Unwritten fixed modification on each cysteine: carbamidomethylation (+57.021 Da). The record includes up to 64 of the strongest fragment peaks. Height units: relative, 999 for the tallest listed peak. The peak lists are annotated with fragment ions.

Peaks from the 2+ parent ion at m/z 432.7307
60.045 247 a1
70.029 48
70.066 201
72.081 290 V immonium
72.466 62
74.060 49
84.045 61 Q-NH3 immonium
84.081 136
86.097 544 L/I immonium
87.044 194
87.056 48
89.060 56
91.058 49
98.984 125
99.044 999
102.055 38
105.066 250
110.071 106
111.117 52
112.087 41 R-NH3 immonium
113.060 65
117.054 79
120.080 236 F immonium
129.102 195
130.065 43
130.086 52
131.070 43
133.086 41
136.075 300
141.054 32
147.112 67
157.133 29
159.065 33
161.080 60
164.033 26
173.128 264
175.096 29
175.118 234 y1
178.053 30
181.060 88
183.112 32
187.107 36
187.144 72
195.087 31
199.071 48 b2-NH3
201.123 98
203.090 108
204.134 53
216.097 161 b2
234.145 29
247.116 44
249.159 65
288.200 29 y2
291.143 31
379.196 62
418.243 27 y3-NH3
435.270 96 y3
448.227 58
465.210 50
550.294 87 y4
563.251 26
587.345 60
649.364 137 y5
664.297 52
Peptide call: SQVDFLR
Assignment confidence: 99%
Modifications: none
Monoisotopic mass: 863.4501 Da
Bond coverage: 5 of 6
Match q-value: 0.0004
Neutral mass: 863.447 Da

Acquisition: The sample was prepared from Nitrospira moscoviensis. Conditions of this sample: run type: fraction series; strain: M-1; genome: NZ_CP011801.1; material: cells; medium: NOB mineral salts medium with nitrite; setting: membrane bioreactor, steady state; extract: soluble protein fraction, high pH reversed-phase fractionated; fraction: high pH fraction 3. The protein sample was treated with trypsin for digestion. Spectra were acquired on Q Exactive.